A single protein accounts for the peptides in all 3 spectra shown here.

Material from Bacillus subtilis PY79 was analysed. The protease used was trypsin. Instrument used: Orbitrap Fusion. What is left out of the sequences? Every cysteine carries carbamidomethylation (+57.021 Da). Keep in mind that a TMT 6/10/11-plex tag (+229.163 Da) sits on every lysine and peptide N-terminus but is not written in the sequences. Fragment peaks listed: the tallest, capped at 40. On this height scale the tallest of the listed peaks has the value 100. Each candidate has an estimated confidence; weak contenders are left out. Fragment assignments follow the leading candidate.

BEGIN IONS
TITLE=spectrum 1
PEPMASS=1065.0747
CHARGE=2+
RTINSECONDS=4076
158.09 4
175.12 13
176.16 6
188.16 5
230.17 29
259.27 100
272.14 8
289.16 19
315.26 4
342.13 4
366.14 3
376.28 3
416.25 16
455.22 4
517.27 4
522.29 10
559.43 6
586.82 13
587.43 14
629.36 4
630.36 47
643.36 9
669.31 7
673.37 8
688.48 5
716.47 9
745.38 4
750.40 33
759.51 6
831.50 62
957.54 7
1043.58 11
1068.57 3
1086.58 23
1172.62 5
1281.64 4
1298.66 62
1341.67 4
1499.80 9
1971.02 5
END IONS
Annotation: 158.09 y1-17; 175.12 y1; 230.17 tag ion; 272.14 y2-17; 289.16 y2; 342.13 int EDP; 455.22 int PDEL; 517.27 y4; 559.43 a1; 587.43 b1; 630.36 y5; 643.36 b7(2+); 669.31 int PDELVD; 688.48 a2; 716.47 b2; 745.38 y6; 750.40 b9(2+); 831.50 b3; 957.54 y8; 1043.58 b5; 1068.57 y9-18; 1086.58 y9; 1172.62 b6; 1281.64 y11-17; 1298.66 y11; 1499.80 b9
Ranked matches:
1. KEDPDELVDIVENR: confident, 99%

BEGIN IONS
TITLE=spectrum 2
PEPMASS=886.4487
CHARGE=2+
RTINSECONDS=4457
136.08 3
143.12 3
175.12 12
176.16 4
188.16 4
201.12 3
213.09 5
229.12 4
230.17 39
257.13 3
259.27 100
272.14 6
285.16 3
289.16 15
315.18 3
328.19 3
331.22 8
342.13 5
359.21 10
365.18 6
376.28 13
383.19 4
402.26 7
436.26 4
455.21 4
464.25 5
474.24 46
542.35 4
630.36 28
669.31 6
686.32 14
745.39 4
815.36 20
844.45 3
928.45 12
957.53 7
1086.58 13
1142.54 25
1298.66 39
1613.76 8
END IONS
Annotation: 175.12 y1; 201.12 int DI-28; 213.09 int DP; 229.12 int DI; 230.17 tag ion; 272.14 y2-17; 289.16 y2; 328.19 int LVD; 331.22 a1; 342.13 int PDE; 359.21 b1; 455.21 int PDEL; 474.24 b2; 630.36 y5; 669.31 int PDELVD; 686.32 b4; 745.39 y6; 815.36 b5; 844.45 y7; 928.45 b6; 957.53 y8; 1086.58 y9; 1142.54 b8; 1298.66 y11
Ranked matches:
1. EDPDELVDIVENR: confident, 99%

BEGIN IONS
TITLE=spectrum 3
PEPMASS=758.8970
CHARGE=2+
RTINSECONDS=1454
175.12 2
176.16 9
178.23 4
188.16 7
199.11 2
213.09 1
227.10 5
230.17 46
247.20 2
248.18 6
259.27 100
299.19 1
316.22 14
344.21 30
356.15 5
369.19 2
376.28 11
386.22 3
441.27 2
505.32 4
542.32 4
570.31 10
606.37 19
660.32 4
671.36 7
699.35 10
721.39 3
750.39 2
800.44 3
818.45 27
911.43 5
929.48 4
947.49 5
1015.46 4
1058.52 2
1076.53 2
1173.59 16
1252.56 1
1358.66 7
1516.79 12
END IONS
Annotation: 199.11 int PE-28; 213.09 int PD; 227.10 int PE; 230.17 tag ion; 316.22 a1; 344.21 b1; 356.15 int PEE; 376.28 y1; 441.27 b2; 505.32 y2; 542.32 a3; 570.31 b3; 606.37 y3; 671.36 a4; 699.35 b4; 721.39 y4; 750.39 parent-17(2+); 800.44 y5-18; 818.45 y5; 911.43 b6; 929.48 y6-18; 947.49 y6; 1058.52 y7-18; 1076.53 y7; 1173.59 y8; 1516.79 parent
Ranked matches:
1. NPEEPDTEK: confident, 99%

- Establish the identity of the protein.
  Stage V sporulation protein AF (spoVAF, P31845).

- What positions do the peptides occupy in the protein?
  KEDPDELVDIVENR (74-87), EDPDELVDIVENR (75-87), NPEEPDTEK (133-141).

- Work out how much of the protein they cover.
  23 of 493 residues; coverage 5%.